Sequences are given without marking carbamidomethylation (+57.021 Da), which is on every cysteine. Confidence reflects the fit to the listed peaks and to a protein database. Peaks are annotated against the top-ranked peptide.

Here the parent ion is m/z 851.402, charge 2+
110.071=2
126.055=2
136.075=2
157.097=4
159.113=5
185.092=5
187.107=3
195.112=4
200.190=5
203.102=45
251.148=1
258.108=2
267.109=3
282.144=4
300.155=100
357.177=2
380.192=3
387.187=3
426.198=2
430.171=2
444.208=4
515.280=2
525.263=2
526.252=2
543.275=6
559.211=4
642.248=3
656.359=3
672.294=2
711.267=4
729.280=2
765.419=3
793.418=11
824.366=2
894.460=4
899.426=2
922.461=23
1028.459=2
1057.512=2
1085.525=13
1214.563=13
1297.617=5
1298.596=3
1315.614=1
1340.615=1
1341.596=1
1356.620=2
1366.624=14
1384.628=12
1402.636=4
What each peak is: 203.102 y2 +PS; 300.155 y3 +P; 387.187 y4 +S; 187.107 b2 +SV; 444.208 b4 +EQ; 543.275 b5 +V; 656.359 b6 +I; 793.418 b7 +H; 922.461 b8 +E; 1085.525 b9 +Y; 1214.563 b10 +E; 1315.614 b11 +T; 1402.636 b12 +S; 185.092 y2-H2O; 282.144 y3-H2O; 426.198 b4-H2O; 525.263 b5-H2O; 526.252 b5-NH3; 1298.596 b11-NH3; 1384.628 b12-H2O; 159.113 a2; 515.280 a5; 765.419 a7; 894.460 a8; 195.112 internal PP; 251.148 internal IH; 258.108 internal EQ; 267.109 internal HE; 357.177 internal VEQ; 380.192 internal IHE; 430.171 internal HEY; 559.211 internal HEYE; 110.071 immonium H; 136.075 immonium Y
Best match: SVEQVIHEYETSPPS
Probability: 0.99
Other contenders: n/a
Mods: none
Backbone bonds with an ion: 11 of 14
Source protein: Sarcalumenin isoform X1 (LOC100576703, A0A7M7L6D1)
Organism: Apis mellifera
Neutral mass: 1700.789 Da
Order not shown by the fragments: S1-V2, E3-Q4, P14-S15

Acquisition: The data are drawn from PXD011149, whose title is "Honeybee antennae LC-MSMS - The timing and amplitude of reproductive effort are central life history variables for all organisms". The sample originates from Apis mellifera. Enzymatic digestion was performed using trypsin. Mass spectrometer: Q Exactive.